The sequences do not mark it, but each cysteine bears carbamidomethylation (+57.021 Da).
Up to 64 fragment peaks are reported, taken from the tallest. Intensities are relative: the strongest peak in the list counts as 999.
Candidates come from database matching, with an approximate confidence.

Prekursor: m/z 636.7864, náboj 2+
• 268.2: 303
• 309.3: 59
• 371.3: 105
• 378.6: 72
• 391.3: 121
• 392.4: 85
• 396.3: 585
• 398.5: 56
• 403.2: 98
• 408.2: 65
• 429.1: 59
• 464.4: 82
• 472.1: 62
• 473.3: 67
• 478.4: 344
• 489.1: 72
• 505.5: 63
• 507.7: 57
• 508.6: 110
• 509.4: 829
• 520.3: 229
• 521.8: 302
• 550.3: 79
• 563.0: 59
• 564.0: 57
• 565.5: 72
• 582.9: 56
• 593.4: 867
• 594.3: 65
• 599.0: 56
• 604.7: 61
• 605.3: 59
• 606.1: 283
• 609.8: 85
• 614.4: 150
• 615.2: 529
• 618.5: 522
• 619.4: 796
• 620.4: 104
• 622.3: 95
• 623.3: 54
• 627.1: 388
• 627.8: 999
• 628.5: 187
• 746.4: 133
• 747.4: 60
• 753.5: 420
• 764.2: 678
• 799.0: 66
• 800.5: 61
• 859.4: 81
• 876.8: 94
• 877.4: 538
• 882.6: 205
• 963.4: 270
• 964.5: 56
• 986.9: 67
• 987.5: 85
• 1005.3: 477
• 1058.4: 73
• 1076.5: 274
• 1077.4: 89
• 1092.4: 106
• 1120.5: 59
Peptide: DDCELMLQSR[+6.0201]
Probability correct: 99%
Precursor error: +0.1 ppm | Matched intensity: 43% | Bonds covered: 7 of 9 | Source protein: Centrosomal protein of 170 kDa (Cep170, Q6A065) | Residues: 28-37
Assigned peaks: precursor-H2O^2 = 627.8 | y4 = 509.4 | b6 = 764.2 | y3 = 396.3 | b7 = 877.4 | y6 = 753.5 | y2 = 268.2 | y8^2 = 521.8 | b4 = 520.3 | y7 = 882.6 | b6-H2O = 746.4 | b3 = 391.3 | b9 = 1092.4 | b8-H2O = 987.5 | b7-H2O = 859.4 | b6-H2O+i = 747.4 | a5 = 605.3

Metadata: The sample under study is from Mus musculus. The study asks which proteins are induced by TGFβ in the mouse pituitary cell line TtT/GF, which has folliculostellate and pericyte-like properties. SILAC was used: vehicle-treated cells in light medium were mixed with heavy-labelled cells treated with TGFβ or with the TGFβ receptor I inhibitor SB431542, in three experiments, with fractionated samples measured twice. The sample: strain: TtT/GF; material: cultured cells; silac mix: vehicle (light) and SB431542 TGFβ receptor I inhibitor (heavy); fraction: fraction 1. Protein digestion was performed with trypsin. Tandem mass spectra were obtained on LTQ Orbitrap. Expect fragment mass errors of up to 0.5 m/z.